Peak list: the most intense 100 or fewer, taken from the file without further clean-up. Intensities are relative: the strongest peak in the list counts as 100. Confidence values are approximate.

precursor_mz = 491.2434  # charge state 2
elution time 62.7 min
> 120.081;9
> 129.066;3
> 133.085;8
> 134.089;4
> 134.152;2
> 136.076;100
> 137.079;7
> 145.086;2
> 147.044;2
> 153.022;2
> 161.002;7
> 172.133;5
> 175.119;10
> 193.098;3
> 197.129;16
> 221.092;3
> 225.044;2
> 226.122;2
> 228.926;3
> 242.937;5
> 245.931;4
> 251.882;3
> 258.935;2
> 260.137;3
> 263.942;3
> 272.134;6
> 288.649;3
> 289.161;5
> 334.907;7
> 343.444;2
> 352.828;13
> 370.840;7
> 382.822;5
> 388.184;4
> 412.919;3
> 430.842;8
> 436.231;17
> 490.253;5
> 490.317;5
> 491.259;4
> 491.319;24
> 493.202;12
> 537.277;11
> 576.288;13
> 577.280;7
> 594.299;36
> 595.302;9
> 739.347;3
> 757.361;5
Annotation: [(175.12, "y(1) +R"), (289.16, "y(2) +N"), (436.23, "y(3) +F"), (537.28, "y(4) +T"), (594.30, "y(5) +G"), (757.36, "y(6) +Y"), (388.18, "b(3) +[Gln->pyro-Glu]-QIY"), (272.13, "y(2)-NH3"), (260.14, "y(4)-H2O^2"), (576.29, "y(5)-H2O"), (288.65, "y(5)-H2O^2"), (739.35, "y(6)-H2O"), (197.13, "a(2)"), (193.10, "internal YG-CO"), (221.09, "internal YG"), (120.08, "imm. F"), (136.08, "imm. Y"), (137.08, "imm. Y+i"), (595.30, "y(5)+i")]
Proposed sequence: [Gln->pyro-Glu]-QIYGTFNR [0.99]
Molecular formula: C45H64N12O13
Matched intensity: 62%
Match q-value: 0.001
Stretches of unproven order: Q1-I2

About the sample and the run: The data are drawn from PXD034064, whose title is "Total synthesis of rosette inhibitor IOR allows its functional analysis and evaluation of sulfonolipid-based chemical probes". The protein sample was treated with trypsin for digestion.